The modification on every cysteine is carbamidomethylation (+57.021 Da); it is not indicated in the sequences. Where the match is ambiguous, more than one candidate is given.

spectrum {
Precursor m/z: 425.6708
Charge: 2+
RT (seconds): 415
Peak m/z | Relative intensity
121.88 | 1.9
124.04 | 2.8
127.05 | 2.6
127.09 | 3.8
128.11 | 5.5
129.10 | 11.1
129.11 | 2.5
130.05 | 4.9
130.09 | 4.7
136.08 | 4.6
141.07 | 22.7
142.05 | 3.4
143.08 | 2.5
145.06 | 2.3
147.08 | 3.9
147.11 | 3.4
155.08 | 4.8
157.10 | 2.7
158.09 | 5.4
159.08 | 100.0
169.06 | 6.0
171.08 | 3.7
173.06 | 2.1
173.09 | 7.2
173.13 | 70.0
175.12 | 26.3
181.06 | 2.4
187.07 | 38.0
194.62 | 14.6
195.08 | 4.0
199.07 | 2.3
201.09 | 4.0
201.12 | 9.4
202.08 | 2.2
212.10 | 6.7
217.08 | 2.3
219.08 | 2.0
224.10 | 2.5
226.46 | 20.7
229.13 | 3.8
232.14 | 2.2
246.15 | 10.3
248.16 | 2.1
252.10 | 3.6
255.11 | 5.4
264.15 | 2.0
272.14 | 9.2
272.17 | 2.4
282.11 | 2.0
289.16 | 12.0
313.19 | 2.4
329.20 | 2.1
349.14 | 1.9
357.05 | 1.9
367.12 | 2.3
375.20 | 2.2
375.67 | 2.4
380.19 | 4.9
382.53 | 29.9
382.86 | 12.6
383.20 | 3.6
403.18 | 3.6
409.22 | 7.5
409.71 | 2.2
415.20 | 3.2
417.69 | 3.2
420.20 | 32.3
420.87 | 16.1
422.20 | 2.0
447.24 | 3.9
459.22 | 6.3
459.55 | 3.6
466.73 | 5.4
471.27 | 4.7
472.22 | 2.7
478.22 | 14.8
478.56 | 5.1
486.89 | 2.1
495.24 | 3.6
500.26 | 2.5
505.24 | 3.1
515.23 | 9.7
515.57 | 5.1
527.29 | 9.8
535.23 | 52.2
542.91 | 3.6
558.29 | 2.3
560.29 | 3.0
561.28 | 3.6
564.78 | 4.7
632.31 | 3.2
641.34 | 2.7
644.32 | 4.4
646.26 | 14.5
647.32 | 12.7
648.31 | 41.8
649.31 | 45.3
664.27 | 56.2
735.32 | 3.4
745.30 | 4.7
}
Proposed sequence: DAEDMNR
Estimated confidence: 99%
Other contenders: n/a
Modifications: none
Formula: C31H51N11O15S
Mass error: -1.9 ppm
Matched intensity: 38%
Bond coverage: 5 of 6
Protein match: Laminin subunit alpha-4 (LAMA4, Q16363)
Location: 501-507
Taxon: Homo sapiens
Precursor neutral mass: 849.327 Da
Order taken from the database: D1-A2
Marked peaks: 129.11: imm. R, 158.09: y1-NH3, 159.08: a2, 169.06: b2-H2O, 175.12: y1, 187.07: b2, 272.14: y2-NH3, 289.16: y2, 403.18: y3-NH3, 420.20: y3, 535.23: y4, 646.26: y5-H2O, 664.27: y5

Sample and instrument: Organism: Homo sapiens. Recorded for this sample: material: decellularized placental extracellular matrix. The enzyme used for digestion was trypsin. Spectra were acquired on Orbitrap Exploris 480.